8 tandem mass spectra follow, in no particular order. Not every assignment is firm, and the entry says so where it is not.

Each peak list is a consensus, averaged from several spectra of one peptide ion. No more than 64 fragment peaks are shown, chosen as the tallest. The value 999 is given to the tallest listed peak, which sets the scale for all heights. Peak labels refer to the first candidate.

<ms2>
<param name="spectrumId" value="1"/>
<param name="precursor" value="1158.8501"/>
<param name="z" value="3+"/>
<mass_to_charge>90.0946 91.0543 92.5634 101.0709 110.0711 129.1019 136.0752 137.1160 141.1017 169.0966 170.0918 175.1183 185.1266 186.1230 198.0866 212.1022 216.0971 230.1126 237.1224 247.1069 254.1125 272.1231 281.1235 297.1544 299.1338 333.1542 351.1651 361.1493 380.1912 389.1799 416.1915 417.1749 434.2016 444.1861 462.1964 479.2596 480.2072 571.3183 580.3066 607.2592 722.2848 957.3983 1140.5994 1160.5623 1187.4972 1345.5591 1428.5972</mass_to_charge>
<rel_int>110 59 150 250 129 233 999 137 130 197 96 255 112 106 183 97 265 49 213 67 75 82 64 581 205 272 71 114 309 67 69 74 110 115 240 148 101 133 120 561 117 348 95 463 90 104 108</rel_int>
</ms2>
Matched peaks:
* 175.1183 = y(1) +R
* 607.2592 = y(5)
* 722.2848 = y(6) +D
* 1187.4972 = y(10)
* 1345.5591 = y(12) +SA
* 216.0971 = b(3) +GGT
* 480.2072 = b(5) +YT
* 1428.5972 = y(13)-CH4SO
* 198.0866 = b(3)-H2O
* 361.1493 = b(4)-H2O
* 462.1964 = b(5)-H2O
* 297.1544 = internal PAQ
* 101.0709 = Q immonium
* 110.0711 = H immonium
* 136.0752 = Y immonium
Sequence: GGTYTPAQTVTLGDETYQVM[+15.9949]SACKPHDC[+57.0215]GSQR, uncertain, 60%

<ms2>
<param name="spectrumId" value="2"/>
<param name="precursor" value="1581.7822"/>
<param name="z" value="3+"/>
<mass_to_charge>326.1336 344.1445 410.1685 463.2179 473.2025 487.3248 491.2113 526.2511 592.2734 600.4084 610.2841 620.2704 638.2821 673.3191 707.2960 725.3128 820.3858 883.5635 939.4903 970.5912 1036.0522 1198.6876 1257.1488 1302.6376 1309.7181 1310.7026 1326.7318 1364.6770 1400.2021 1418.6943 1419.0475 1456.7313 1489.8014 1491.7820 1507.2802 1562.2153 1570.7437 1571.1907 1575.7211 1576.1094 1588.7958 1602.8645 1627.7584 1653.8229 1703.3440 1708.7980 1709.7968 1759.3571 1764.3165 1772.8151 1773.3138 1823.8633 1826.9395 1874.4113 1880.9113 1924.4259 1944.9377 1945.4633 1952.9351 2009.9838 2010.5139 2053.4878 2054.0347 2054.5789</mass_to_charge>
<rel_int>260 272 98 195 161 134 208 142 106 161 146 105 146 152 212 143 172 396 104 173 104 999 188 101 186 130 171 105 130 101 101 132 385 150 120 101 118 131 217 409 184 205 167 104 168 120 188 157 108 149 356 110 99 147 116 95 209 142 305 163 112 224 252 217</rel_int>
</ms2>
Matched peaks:
* 487.3248 = y(4)
* 600.4084 = y(5) +L
* 883.5635 = y(8) +PSV
* 970.5912 = y(9) +S
* 1198.6876 = y(11) +PM
* 1326.7318 = y(12) +Q
* 1489.8014 = y(13) +Y
* 1602.8645 = y(14) +L
* 1826.9395 = y(16) +SH
* 1036.0522 = y(18)²⁺ +MI
* 1364.6770 = y(24)²⁺
* 1400.2021 = y(25)²⁺ +A
* 1456.7313 = y(26)²⁺ +L
* 1507.2802 = y(27)²⁺ +T
* 1588.7958 = y(28)²⁺ +Y
* 1703.3440 = y(30)²⁺ +TQ
* 1874.4113 = y(33)²⁺ +NDL
* 2009.9838 = y(36)²⁺ +IGT
* 2053.4878 = y(37)²⁺ +S
* 344.1445 = b(3) +EVD
* 491.2113 = b(4) +F
* 638.2821 = b(5) +F
* 725.3128 = b(6) +S
* 1944.9377 = b(17)
* 1571.1907 = b(28)²⁺
* 1627.7584 = b(29)²⁺ +L
* 1773.3138 = b(31)²⁺ +YQ
* 1309.7181 = y(12)-NH3
* 2054.0347 = y(18)-NH3
* 326.1336 = b(3)-H2O
* 473.2025 = b(4)-H2O
* 620.2704 = b(5)-H2O
* 707.2960 = b(6)-H2O
* 820.3858 = b(7)-H2O
* 1562.2153 = b(28)-H2O²⁺
* 1764.3165 = b(31)-H2O²⁺
* 463.2179 = a(4)
* 610.2841 = a(5)
* 1575.7211 = precursor-H2O³⁺
* 1576.1094 = precursor-NH3³⁺
* 410.1685 = internal DFF
* 1310.7026 = y(12)-NH3 iso1
* 2010.5139 = y(36)²⁺ iso1
Sequence: EVDFFSIGTNDLTQYTLAVDRGN[+0.9840]DMISHLYQPMSPSVLNLIK, secure, 99%
Modified residues: deamidation on N23; Explained intensity: 75%

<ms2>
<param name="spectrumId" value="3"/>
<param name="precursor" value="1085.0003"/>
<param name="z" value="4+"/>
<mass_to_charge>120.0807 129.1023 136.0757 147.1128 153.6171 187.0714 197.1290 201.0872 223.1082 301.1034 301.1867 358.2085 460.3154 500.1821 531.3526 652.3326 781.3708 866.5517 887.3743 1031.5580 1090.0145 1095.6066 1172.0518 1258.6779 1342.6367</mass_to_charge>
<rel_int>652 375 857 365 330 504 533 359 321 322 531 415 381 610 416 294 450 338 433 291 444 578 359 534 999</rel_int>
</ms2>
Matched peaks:
* 147.1128 = y(1) +K
* 460.3154 = y(4) +SLI
* 531.3526 = y(5) +A
* 866.5517 = y(8) +HVV
* 1095.6066 = y(10) +ND
* 1258.6779 = y(11) +Y
* 887.3743 = b(8)
* 129.1023 = y(1)-H2O
* 120.0807 = F immonium
* 136.0757 = Y immonium
Sequence: FDGN[+0.9840]TDHVPPGLSAEELESYNDYDNANLYNDHVVASLIK, outside chance, 25%; else FDGNTDHVPPGLSAEELESYN[+0.9840]DYDNANLYNDHVVASLIK, outside chance, 10%; else FDGNTDHVPPGLSAEELESYNDYDN[+0.9840]ANLYNDHVVASLIK, outside chance, 10%; else FDGNTDHVPPGLSAEELESYNDYDNAN[+0.9840]LYNDHVVASLIK, outside chance, 10%

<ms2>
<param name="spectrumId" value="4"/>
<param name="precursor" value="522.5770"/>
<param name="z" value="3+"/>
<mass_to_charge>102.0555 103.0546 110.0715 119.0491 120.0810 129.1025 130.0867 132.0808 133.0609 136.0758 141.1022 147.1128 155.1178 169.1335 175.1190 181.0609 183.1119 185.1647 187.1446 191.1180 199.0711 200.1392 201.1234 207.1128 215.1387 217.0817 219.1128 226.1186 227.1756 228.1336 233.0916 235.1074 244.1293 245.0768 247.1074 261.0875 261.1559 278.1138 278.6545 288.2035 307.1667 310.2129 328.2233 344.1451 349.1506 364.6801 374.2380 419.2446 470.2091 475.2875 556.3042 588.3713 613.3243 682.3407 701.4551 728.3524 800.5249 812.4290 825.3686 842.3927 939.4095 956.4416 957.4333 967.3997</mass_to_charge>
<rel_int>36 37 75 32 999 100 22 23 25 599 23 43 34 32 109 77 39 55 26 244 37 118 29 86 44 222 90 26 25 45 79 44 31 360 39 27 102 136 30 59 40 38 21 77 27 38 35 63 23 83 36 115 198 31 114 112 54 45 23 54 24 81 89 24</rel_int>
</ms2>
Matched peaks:
* 175.1190 = y(1) +R
* 288.2035 = y(2) +L
* 419.2446 = y(3) +M
* 556.3042 = y(4) +H
* 278.6545 = y(4)²⁺
* 613.3243 = y(5) +G
* 307.1667 = y(5)²⁺
* 728.3524 = y(6) +N[+0.9840]
* 364.6801 = y(6)²⁺
* 842.3927 = y(7) +N
* 956.4416 = y(8) +N
* 219.1128 = b(2) +FA
* 825.3686 = y(7)-NH3
* 939.4095 = y(8)-NH3
* 470.2091 = y(8)-NH3²⁺
* 191.1180 = a(2)
* 200.1392 = internal IN-CO
* 207.1128 = internal AY-CO
* 228.1336 = internal IN
* 235.1074 = internal AY
* 110.0715 = H immonium
* 120.0810 = F immonium
* 136.0758 = Y immonium
* 957.4333 = y(8) iso1
Sequence: FAYN[+0.9840]INNN[+0.9840]GHMLR, probable, 85%; else FAYNIN[+0.9840]NN[+0.9840]GHMLR, outside chance, 15%
Modified residues: deamidation on N4 and deamidation on N8; Explained intensity: 57%

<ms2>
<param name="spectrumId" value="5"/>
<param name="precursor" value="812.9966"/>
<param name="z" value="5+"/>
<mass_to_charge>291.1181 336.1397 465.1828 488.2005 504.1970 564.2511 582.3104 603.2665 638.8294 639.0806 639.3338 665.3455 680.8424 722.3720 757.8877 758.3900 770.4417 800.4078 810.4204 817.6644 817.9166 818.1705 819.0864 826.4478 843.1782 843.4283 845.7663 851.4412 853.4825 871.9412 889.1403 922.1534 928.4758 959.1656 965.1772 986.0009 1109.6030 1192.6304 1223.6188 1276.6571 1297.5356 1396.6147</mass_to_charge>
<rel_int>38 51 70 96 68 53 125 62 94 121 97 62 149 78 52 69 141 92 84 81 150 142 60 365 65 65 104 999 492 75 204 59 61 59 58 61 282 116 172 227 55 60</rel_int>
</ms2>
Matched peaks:
* 582.3104 = y(4)
* 810.4204 = y(6) +LD
* 1223.6188 = y(10)
* 680.8424 = y(11)²⁺ +H
* 819.0864 = y(22)³⁺
* 1276.6571 = y(23)²⁺ +P
* 851.4412 = y(23)³⁺
* 889.1403 = y(24)³⁺ +I
* 922.1534 = y(25)³⁺ +V
* 336.1397 = b(3) +GFM
* 465.1828 = b(4) +E
* 564.2511 = b(5) +V
* 1297.5356 = b(11)
* 1396.6147 = b(12) +V
* 504.1970 = internal PM[+15.9949]MQ
* 603.2665 = internal PM[+15.9949]MQV
Sequence: GFMEVETPM[+15.9949]MQVIPGGASARPFITHHNALDLDMYLR, uncertain, 50%; else GFMEVETPMM[+15.9949]QVIPGGASARPFITHHNALDLDMYLR, outside chance, 35%

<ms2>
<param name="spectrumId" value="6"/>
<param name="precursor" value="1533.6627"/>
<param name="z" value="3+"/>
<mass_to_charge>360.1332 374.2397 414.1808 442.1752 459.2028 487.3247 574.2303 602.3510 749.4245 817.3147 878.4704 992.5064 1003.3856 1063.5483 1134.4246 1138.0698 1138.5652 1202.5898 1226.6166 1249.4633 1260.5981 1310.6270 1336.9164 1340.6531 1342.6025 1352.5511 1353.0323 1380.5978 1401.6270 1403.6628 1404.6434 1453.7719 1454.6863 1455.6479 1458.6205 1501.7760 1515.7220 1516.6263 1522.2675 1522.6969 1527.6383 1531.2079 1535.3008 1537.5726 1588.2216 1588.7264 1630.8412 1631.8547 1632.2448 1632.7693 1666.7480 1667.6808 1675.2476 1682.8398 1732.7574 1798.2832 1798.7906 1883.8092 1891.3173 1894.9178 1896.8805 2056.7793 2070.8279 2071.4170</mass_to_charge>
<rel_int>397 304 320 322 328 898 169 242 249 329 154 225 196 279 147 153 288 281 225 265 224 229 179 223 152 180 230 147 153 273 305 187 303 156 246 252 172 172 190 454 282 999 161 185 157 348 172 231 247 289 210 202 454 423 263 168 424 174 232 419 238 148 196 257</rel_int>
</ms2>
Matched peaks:
* 374.2397 = y(3) +NIK
* 487.3247 = y(4) +L
* 602.3510 = y(5) +D
* 749.4245 = y(6) +F
* 878.4704 = y(7) +E
* 992.5064 = y(8) +N
* 1063.5483 = y(9) +A
* 1226.6166 = y(10) +Y
* 1340.6531 = y(11) +N
* 1682.8398 = y(14) +TQL
* 1894.9178 = y(16) +PD
* 1138.0698 = y(19)²⁺ +SRH
* 1202.5898 = y(20)²⁺ +E
* 1310.6270 = y(22)²⁺ +TD
* 1403.6628 = y(23)²⁺ +W
* 1531.2079 = y(26)²⁺ +PGT
* 1588.7264 = y(27)²⁺ +N[+0.9840]
* 1632.2448 = y(28)²⁺ +S
* 1798.7906 = y(31)²⁺ +MDS
* 360.1332 = b(4)
* 459.2028 = b(5) +V
* 574.2303 = b(6) +D
* 817.3147 = b(8) +QD
* 1003.3856 = b(9) +W
* 1134.4246 = b(10) +M
* 1249.4633 = b(11) +D
* 1353.0323 = b(24)²⁺
* 1522.6969 = y(26)-NH3²⁺
* 1666.7480 = y(29)-H2O²⁺
* 442.1752 = b(5)-NH3
* 1527.6383 = precursor-H2O³⁺
* 1138.5652 = y(19)²⁺ iso1
* 1632.7693 = y(28)²⁺ iso1
Sequence: GGNMVDQDWMDSSN[+0.9840]PGTWTDESRHPDTQLNYANEFDLNIK, secure, 99%
Modified residues: deamidation on N14; Explained intensity: 61%

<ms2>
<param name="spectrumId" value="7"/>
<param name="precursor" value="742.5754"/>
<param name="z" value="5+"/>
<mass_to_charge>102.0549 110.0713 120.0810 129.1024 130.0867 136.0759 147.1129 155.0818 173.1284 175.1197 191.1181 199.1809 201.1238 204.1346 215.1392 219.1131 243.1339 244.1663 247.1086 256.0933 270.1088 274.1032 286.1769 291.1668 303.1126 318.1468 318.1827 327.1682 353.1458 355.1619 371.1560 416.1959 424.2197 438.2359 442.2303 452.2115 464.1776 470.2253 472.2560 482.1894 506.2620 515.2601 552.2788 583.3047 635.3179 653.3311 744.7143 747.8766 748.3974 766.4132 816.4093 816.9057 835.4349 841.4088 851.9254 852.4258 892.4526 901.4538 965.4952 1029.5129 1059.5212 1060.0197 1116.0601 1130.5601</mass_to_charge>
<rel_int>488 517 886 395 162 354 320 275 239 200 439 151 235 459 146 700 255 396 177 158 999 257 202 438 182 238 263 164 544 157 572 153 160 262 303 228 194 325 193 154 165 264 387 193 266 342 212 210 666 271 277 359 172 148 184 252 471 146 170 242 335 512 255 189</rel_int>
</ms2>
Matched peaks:
* 147.1129 = y(1) +K
* 204.1346 = y(2) +G
* 291.1668 = y(3) +S
* 438.2359 = y(4) +F
* 552.2788 = y(5) +N
* 748.3974 = y(7) +PV
* 835.4349 = y(8) +S
* 892.4526 = y(9) +G
* 1029.5129 = y(10) +H
* 515.2601 = y(10)²⁺
* 1130.5601 = y(11) +T
* 747.8766 = y(15)²⁺
* 816.4093 = y(16)²⁺ +H
* 851.9254 = y(17)²⁺ +A
* 1060.0197 = y(21)²⁺
* 219.1131 = b(2) +FA
* 318.1827 = b(3) +V
* 653.3311 = b(6) +YTA
* 766.4132 = b(7) +L
* 129.1024 = y(1)-H2O
* 130.0867 = y(1)-NH3
* 635.3179 = b(6)-H2O
* 191.1181 = a(2)
* 155.0818 = internal PG
* 173.1284 = internal TV-CO
* 201.1238 = internal TV
* 215.1392 = internal LT
* 243.1339 = internal LE
* 256.0933 = internal GDT-H2O
* 270.1088 = internal PGD
* 274.1032 = internal GDT
* 286.1769 = internal TAL
* 371.1560 = internal PGDT
* 470.2253 = internal PGDTV
* 583.3047 = internal PGDTVL
* 102.0549 = E immonium
* 110.0713 = H immonium
* 120.0810 = F immonium
* 136.0759 = Y immonium
* 816.9057 = y(16)²⁺ iso1
* 852.4258 = y(17)²⁺ iso1
Sequence: FAVYTALLEPGDTVLGMN[+0.9840]LAHGGHLTHGSPVNFSGK, secure, 99%
Modified residues: deamidation on N18; Explained intensity: 74%

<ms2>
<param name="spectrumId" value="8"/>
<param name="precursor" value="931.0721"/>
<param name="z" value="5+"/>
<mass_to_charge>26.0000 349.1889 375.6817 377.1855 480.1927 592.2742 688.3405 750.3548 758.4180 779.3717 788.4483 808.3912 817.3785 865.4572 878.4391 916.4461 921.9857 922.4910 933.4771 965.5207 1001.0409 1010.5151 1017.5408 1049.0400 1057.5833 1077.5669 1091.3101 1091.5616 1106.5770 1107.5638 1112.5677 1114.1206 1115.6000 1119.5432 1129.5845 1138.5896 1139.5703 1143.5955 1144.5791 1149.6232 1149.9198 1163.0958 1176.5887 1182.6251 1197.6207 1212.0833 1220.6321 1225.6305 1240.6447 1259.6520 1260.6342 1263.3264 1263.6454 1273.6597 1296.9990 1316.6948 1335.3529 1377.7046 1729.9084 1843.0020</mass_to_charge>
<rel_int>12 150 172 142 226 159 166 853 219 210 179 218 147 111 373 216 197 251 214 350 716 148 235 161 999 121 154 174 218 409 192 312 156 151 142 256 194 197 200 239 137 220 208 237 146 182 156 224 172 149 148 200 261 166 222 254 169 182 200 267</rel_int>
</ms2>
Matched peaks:
* 750.3548 = y(6)
* 375.6817 = y(6)²⁺
* 1010.5151 = y(8) +FI
* 1107.5638 = y(9) +P
* 1220.6321 = y(10) +L
* 965.5207 = y(17)²⁺
* 1001.0409 = y(18)²⁺ +A
* 1057.5833 = y(19)²⁺ +I
* 1114.1206 = y(20)²⁺ +I
* 377.1855 = b(4)
* 592.2742 = b(6) +NT
* 933.4771 = b(9) +LEV
* 1119.5432 = b(11) +EG
* 1144.5791 = b(33)³⁺
* 1263.6454 = b(36)³⁺ +LPF
* 688.3405 = b(7)-NH3
* 817.3785 = b(8)-NH3
* 916.4461 = b(9)-NH3
* 349.1889 = a(4)
Sequence: FTGANTLEVEGEN[+0.9840]GKTVIN[+0.9840]FDN[+0.9840]AIIAAGSRPIQLPFIPHEDPR, uncertain, 60%; else FTGAN[+0.9840]TLEVEGEN[+0.9840]GKTVIN[+0.9840]FDNAIIAAGSRPIQLPFIPHEDPR, outside chance, 10%; else FTGAN[+0.9840]TLEVEGEN[+0.9840]GKTVINFDN[+0.9840]AIIAAGSRPIQLPFIPHEDPR, outside chance, 10%

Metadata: Sample from Escherichia coli. Peptides were fragmented with HCD.